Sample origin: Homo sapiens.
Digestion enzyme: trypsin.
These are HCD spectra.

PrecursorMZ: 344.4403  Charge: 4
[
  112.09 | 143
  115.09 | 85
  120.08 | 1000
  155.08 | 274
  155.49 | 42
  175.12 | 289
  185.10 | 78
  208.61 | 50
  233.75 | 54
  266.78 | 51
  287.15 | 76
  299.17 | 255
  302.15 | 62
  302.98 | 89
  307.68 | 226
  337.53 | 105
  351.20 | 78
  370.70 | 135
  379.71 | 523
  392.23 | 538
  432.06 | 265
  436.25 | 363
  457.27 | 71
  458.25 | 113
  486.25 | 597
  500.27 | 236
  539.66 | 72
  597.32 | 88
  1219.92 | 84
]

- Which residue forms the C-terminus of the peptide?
  Arginine, R.

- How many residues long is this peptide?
  11 residues long.

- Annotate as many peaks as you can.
  - y1, 175.12
- y4^2+, 307.68
- y5^2+, 351.20
- y6^2+, 379.71
- y7^2+, 436.25
- y9^3+, 392.23
- y3-17, 500.27
- y4-17, 597.32
- y4-17^2+, 299.17
- y6-18^2+, 370.70
- b4-18, 486.25
- R-17 immonium, 112.09
- F immonium, 120.08

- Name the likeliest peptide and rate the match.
  EAFRLGSPWRR, secure, 99%

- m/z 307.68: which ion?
  mz=307.68; ion=y4^2+; description=the last 4 residues (PWRR), charge 2+

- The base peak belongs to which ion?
  The ion F immonium gives the peak at m/z 120.08; it corresponds to the immonium ion of phenylalanine.

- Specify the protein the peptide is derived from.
  Aldehyde dehydrogenase X, mitochondrial (ALDH1B1, P30837), residues 85 to 95.